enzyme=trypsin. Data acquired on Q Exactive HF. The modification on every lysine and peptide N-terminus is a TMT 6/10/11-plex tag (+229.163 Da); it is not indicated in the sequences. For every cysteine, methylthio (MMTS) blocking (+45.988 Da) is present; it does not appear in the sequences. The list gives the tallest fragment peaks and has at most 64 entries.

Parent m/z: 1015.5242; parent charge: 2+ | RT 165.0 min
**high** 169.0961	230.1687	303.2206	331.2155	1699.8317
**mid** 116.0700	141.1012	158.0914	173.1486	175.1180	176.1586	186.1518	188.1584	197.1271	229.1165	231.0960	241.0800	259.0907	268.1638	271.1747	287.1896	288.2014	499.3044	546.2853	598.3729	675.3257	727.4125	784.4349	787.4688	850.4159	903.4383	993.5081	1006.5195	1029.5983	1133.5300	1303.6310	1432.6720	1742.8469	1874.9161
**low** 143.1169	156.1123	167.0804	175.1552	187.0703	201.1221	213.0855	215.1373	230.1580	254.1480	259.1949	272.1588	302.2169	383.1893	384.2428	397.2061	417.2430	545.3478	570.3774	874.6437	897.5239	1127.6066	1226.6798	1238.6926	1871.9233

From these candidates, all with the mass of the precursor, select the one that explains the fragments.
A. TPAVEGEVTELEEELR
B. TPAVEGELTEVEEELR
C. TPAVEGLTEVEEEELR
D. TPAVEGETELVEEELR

C: TPAVEGLTEVEEEELR. Matched b and y ion counts: 15 for A, 17 for B, 20 for C and 15 for D.

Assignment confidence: 0.99
Peak identities:
141.10	internal PA-CO
158.09	y1-NH3
169.10	internal PA
175.12	y1
187.07	internal EG
197.13	internal LT-H2O
201.12	internal VE-CO
213.09	internal TE-H2O
215.14	internal LT
229.12	internal VE
230.17	cleaved tag
231.10	internal TE
241.08	internal EE-H2O
254.15	internal GLT-H2O
259.09	internal EE
268.16	internal PAV
271.17	y2-NH3
272.16	internal GLT
288.20	y2
303.22	a1
331.22	b1
397.21	internal PAVE
417.24	y3
499.30	b3
546.29	y4
570.38	a4
598.37	b4
675.33	y5
727.41	b5
784.43	b6
850.42	y15++
897.52	b7
903.44	y7
1006.52	prec-H2O++
1127.61	b9
1133.53	y9
1226.68	b10
1303.63	y11
1432.67	y12
1699.83	y15
1742.85	b14